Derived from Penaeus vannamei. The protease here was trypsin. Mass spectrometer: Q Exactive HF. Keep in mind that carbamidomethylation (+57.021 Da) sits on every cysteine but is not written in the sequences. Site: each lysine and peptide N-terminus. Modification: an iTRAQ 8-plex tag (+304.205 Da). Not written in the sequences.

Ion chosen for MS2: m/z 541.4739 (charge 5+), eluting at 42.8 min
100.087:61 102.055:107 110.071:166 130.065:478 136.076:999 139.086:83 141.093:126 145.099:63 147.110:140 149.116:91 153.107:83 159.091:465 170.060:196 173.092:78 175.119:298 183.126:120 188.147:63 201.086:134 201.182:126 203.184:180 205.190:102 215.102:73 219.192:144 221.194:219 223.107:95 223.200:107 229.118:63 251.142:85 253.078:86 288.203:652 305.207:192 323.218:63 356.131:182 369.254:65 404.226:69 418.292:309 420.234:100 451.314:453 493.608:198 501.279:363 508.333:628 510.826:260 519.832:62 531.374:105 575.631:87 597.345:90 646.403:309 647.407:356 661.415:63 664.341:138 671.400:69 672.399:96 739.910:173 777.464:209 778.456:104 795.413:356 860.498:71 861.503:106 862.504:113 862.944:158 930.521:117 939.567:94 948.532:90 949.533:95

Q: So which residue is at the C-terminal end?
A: Arginine, symbol R.

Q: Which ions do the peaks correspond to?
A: y1 +R 175.119; y3 +TQ 404.226; y4 +P 501.279; y4++ 251.142; y5 +Y 664.341; b1++ +K 369.254; b5++ 597.345; b8++ +GLD 739.910; b8+++ 493.608; b10++ +MD 862.944; b10+++ 575.631; imm E 102.055; imm H 110.071; imm Y 136.076; imm W 159.091

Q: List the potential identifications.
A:
  KHGFDGLDMDWEYPTQR - 0.99

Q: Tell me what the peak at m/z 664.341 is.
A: That peak, m/z 664.341, is y5: the last 5 residues (YPTQR), charge 1+.